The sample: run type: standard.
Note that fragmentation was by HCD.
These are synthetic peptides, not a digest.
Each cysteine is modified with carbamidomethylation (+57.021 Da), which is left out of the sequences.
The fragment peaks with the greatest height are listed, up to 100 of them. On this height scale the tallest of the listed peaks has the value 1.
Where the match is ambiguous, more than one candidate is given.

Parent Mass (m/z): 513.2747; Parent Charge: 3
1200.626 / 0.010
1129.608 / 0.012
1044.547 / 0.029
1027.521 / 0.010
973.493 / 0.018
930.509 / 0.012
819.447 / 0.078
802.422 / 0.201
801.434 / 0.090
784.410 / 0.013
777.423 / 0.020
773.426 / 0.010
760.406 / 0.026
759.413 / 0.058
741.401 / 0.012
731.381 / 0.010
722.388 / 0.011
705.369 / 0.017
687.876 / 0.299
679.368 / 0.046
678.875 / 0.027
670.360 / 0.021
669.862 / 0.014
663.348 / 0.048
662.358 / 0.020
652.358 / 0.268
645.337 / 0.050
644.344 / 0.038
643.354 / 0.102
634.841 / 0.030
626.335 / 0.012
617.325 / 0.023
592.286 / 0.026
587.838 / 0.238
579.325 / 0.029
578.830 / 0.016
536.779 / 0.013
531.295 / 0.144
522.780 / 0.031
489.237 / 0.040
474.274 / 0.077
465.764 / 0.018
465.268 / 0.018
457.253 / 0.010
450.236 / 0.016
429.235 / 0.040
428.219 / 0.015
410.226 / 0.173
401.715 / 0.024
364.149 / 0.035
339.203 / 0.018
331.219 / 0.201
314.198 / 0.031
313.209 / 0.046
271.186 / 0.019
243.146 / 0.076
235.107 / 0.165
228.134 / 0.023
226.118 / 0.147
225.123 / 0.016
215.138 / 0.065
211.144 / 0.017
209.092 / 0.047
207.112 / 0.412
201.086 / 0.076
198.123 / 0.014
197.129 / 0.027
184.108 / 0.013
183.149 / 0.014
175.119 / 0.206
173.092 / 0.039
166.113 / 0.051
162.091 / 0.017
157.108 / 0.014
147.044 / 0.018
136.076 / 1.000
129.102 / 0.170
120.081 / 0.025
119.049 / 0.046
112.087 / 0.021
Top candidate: YAELNKPLYDRR
Match probability: 0.99
Elemental formula: C69H108N20O20; Theoretical neutral mass: 1536.8049 Da; Precursor error: -1.7 ppm; Backbone bonds with an ion: 9 of 11; Neutral mass: 1536.802 Da; Residues the ladder does not order: L8-D10
Fragment assignments:
| m/z | ion |
|---|---|
| 112.087 | immonium R-NH3 |
| 136.076 | immonium Y |
| 157.108 | y1-H2O |
| 166.113 | y2++ |
| 173.092 | int. AE-CO |
| 175.119 | y1 |
| 183.149 | int. PL-CO |
| 201.086 | int. AE |
| 207.112 | a2 |
| 211.144 | int. PL |
| 228.134 | int. LN |
| 235.107 | b2 |
| 243.146 | int. NK |
| 313.209 | y2-H2O |
| 331.219 | y2 |
| 364.149 | b3 |
| 401.715 | y6-NH3++ |
| 410.226 | y6++ |
| 465.268 | y7-H2O++ |
| 465.764 | y7-NH3++ |
| 474.274 | y7++ |
| 489.237 | int. PLYD |
| 522.780 | y8-NH3++ |
| 531.295 | y8++ |
| 578.830 | y9-H2O++ |
| 579.325 | y9-NH3++ |
| 587.838 | y9++ |
| 592.286 | y4-NH3 |
| 643.354 | y10-H2O++ |
| 645.337 | int. PLYDR |
| 652.358 | y10++ |
| 678.875 | y11-H2O++ |
| 679.368 | y11-NH3++ |
| 687.876 | y11++ |
| 705.369 | y5-NH3 |
| 722.388 | y5 |
| 801.434 | y6-H2O |
| 802.422 | y6-NH3 |
| 819.447 | y6 |
| 930.509 | y7-NH3 |
| 1044.547 | y8-NH3 |